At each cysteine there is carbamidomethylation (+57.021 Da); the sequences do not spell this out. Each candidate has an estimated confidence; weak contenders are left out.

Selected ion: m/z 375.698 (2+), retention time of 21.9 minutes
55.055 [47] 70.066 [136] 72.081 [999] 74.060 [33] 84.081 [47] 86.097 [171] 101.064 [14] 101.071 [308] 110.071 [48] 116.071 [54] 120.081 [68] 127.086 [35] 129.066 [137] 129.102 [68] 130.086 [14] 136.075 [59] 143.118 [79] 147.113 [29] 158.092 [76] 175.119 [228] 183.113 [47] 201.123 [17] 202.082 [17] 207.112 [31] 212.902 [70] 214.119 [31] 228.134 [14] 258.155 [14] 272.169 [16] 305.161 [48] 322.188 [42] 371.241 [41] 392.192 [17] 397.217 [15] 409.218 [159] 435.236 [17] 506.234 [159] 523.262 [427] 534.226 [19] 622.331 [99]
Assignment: GAVNSFR 99%
Modified residues: none
Chemical formula: C32H51N11O10
Theoretical neutral mass: 749.3820 Da
Matched intensity: 72%
Bonds covered: 5 of 6
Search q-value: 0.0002
Neutral mass: 749.381 Da
Order taken from the database: G1-A2
Ion assignments:
ion	m/z
immonium V	72.081
a2	101.071
immonium F	120.081
b2	129.066
y1-NH3	158.092
y1	175.119
internal NS	202.082
internal VN	214.119
b3	228.134
y2-NH3	305.161
y2	322.188
y3-NH3	392.192
y3	409.218
y4-NH3	506.234
y4	523.262
y5	622.331

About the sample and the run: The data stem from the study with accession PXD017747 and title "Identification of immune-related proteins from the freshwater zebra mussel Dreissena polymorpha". The sample was sourced from Dreissena polymorpha. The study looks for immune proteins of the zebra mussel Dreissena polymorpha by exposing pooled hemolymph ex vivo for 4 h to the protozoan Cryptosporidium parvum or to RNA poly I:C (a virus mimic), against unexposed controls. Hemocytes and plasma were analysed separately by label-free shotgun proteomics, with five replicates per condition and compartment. Proteins were proteolysed with trypsin. Instrument for these spectra: Q Exactive HF.